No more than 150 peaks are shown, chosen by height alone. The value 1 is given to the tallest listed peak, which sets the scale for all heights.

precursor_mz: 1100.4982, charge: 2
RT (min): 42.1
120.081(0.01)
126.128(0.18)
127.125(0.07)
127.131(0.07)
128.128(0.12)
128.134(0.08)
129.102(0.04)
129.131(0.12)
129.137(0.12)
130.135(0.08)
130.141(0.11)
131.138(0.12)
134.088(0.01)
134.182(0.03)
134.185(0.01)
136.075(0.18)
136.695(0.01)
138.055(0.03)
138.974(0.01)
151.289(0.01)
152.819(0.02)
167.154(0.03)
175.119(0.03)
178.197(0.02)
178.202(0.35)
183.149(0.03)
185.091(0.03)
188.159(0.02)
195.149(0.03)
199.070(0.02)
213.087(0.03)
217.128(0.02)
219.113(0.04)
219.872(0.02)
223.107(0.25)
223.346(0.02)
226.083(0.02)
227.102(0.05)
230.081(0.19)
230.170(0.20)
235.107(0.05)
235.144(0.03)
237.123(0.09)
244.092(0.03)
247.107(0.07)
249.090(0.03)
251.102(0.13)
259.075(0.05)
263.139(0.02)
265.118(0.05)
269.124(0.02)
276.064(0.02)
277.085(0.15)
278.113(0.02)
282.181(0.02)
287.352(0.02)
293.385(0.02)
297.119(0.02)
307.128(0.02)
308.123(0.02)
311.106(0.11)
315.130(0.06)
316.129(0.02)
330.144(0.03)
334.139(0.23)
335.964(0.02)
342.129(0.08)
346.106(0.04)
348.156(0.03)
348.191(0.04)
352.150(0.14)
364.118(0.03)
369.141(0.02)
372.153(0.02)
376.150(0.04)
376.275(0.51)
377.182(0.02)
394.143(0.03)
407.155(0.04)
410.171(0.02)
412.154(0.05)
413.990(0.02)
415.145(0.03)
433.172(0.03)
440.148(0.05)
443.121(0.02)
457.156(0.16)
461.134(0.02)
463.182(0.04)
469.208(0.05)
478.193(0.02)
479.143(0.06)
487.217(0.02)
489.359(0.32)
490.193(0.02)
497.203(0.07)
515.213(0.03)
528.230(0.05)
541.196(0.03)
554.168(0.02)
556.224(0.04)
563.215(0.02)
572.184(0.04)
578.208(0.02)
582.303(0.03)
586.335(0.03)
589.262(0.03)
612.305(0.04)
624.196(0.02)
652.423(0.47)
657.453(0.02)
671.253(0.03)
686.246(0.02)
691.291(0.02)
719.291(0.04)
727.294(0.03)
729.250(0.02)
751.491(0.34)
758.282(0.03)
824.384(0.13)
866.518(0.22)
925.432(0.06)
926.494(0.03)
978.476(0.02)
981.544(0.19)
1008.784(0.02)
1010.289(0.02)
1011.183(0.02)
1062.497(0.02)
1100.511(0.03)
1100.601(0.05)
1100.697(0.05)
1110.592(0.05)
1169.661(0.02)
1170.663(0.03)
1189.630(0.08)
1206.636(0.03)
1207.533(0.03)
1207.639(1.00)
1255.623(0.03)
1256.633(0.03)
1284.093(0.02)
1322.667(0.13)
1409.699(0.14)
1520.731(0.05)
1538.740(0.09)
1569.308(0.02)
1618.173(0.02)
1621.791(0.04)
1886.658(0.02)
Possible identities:
- SYTYM(+15.99)ESDPEDDVYLK(+229.16) 0.99
Mods: oxidation on M5 and a TMT 6/10/11-plex tag on K16 | Chemical formula: C94[13C]4H143N18[15N]O36S | Precursor error: +2.3 ppm | Bond coverage: 14 of 15 | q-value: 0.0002 | Source protein: Large ribosomal subunit protein uL1m (Mrpl1, Q99N96) | Protein positions: 79-94 | Protein's organism: Mus musculus | Measured neutral mass: 2198.982 Da
Fragment annotation: 376.275 y1 +K(+229.16), 489.359 y2 +L, 652.423 y3 +Y, 751.491 y4 +V, 866.518 y5 +D, 981.544 y6 +D, 1110.592 y7 +E, 1207.639 y8 +P, 1322.667 y9 +D, 1409.699 y10 +S, 1538.740 y11 +E, 251.102 b2 +SY, 352.150 b3 +T, 515.213 b4 +Y, 1189.630 y8-H2O, 1520.731 y11-H2O, 334.139 b3-H2O, 497.203 b4-H2O, 727.294 b6-CH4SO, 223.107 a2, 487.217 a4, 185.091 internal DP-CO, 213.087 internal DP, 227.102 internal PE, 235.144 internal VY-CO, 237.123 internal YT-CO, 247.107 internal YT-H2O, 249.090 internal M(+15.99)E-CO, 259.075 internal M(+15.99)E-H2O, 263.139 internal VY, 265.118 internal YT, 277.085 internal M(+15.99)E, 311.106 internal YM(+15.99), 342.129 internal DPE, 346.106 internal M(+15.99)ES-H2O, 364.118 internal M(+15.99)ES, 394.143 internal TYM(+15.99)-H2O, 412.154 internal TYM(+15.99), 440.148 internal YM(+15.99)E, 457.156 internal DPED, 479.143 internal M(+15.99)ESD, 541.196 internal TYM(+15.99)E, 556.224 internal PEDDV, 719.291 internal PEDDVY, 136.075 imm Y, 230.170 tag ion, 126.128 tag reporter, 127.125 tag reporter, 127.131 tag reporter, 128.128 tag reporter, 128.134 tag reporter, 129.131 tag reporter, 129.137 tag reporter, 130.135 tag reporter, 130.141 tag reporter, 131.138 tag reporter

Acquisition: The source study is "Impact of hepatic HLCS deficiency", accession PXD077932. Origin (species): Mus musculus. Recorded for this sample: run type: fraction series; material: liver; genotype: Hlcs floxed; time: 24 h fasted; tmt mix: eGFP-injected control and iCre-injected Hlcs liver knockout; fraction: 2. Peptides were produced with trypsin as the protease. MS instrument: Orbitrap Fusion Lumos | fragmentation: HCD.